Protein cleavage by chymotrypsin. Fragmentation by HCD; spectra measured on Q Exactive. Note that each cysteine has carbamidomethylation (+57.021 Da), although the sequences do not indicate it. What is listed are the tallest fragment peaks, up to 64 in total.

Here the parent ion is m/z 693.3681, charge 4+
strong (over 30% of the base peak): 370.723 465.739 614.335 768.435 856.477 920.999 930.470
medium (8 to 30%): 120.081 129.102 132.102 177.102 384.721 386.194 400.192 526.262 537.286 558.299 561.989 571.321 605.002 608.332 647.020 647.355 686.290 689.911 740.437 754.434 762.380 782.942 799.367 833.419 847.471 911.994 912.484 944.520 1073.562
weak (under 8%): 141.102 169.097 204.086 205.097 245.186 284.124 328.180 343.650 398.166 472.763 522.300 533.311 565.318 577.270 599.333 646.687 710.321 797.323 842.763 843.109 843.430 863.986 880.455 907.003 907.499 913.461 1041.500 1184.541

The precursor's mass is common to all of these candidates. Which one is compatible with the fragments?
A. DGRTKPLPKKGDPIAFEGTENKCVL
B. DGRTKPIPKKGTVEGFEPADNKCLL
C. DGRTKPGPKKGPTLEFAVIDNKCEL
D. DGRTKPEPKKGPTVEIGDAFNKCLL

B, i.e. DGRTKPIPKKGTVEGFEPADNKCLL. Series b and y, matched ions: 8 for A, 23 for B, 5 for C and 8 for D.

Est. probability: 0.99
Fragment matches: 120.081 -> imm. F; 132.102 -> y1; 141.102 -> int PA-CO; 169.097 -> int PA; 177.102 -> int GF-CO; 205.097 -> int GF; 245.186 -> y2; 284.124 -> int PAD; 328.180 -> b6++; 384.721 -> b7++; 398.166 -> int PADN; 465.739 -> y8++; 522.300 -> b15+++; 526.262 -> int PADNK; 533.311 -> y4; 558.299 -> b5; 571.321 -> b16+++; 614.335 -> b17+++; 646.687 -> b18+++; 647.020 -> b18+++ isotope; 647.355 -> y5; 686.290 -> int PADNKC; 689.911 -> b13++; 740.437 -> a7; 754.434 -> b14++; 762.380 -> y6; 768.435 -> b7; 782.942 -> b15++; 833.419 -> y7; 842.763 -> b23+++; 847.471 -> b8-H2O; 856.477 -> b16++; 880.455 -> b24+++; 911.994 -> b17-H2O++; 912.484 -> b17-NH3++; 920.999 -> b17++; 930.470 -> y8; 1041.500 -> y9-H2O